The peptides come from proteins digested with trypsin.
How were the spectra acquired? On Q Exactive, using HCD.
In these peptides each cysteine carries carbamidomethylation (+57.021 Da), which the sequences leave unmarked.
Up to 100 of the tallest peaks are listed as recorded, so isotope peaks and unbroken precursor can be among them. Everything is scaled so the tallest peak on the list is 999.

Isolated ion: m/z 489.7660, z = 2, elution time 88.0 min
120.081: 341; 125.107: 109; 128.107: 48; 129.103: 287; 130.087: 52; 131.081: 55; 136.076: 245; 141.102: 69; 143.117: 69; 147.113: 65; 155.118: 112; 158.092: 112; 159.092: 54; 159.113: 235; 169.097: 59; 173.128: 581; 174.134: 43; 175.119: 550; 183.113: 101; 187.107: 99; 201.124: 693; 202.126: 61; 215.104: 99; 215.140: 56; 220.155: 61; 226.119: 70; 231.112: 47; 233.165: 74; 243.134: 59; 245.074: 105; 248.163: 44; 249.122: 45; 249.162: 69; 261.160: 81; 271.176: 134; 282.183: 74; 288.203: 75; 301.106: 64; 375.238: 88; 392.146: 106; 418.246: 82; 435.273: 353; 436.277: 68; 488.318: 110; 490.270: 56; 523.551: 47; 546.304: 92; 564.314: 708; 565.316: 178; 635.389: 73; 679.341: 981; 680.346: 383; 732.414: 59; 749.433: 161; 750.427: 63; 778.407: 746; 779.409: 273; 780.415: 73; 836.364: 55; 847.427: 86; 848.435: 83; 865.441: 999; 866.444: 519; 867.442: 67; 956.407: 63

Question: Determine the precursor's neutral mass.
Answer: 977.517 Da; that is (m/z − 1.00728) times 2.

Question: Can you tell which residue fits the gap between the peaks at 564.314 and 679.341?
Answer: The difference is 115.027, which corresponds to aspartate (D), residue mass 115.027.

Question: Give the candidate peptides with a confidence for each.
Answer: LSVDEFLR (prob. 99%)

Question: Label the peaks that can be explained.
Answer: immonium F = 120.081 | y1-NH3 = 158.092 | internal SV-CO = 159.113 | internal SV-H2O = 169.097 | a2 = 173.128 | a2 13C = 174.134 | y1 = 175.119 | b2-H2O = 183.113 | internal SV = 187.107 | b2 = 201.124 | b2 13C = 202.126 | internal VD = 215.104 | internal FL-CO = 233.165 | internal FL = 261.160 | y2-NH3 = 271.176 | b3-H2O = 282.183 | y2 = 288.203 | internal DEF = 392.146 | y3-NH3 = 418.246 | y3 = 435.273 | y3 13C = 436.277 | y4-H2O = 546.304 | y4 = 564.314 | y4 13C = 565.316 | y5 = 679.341 | y5 13C = 680.346 | y6 = 778.407 | y6 13C = 779.409 | y6 13C2 = 780.415 | y7-H2O = 847.427 | y7-H2O 13C = 848.435 | y7 = 865.441 | y7 13C = 866.444 | y7 13C2 = 867.442

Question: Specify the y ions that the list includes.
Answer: y1, y2, y3, y4, y5, y6 and y7.

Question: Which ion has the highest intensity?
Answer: Assignment for m/z 865.441: y7, i.e. the last 7 residues (SVDEFLR), charge 1+.

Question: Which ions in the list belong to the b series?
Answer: b2.

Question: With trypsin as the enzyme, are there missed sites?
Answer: The peptide contains none.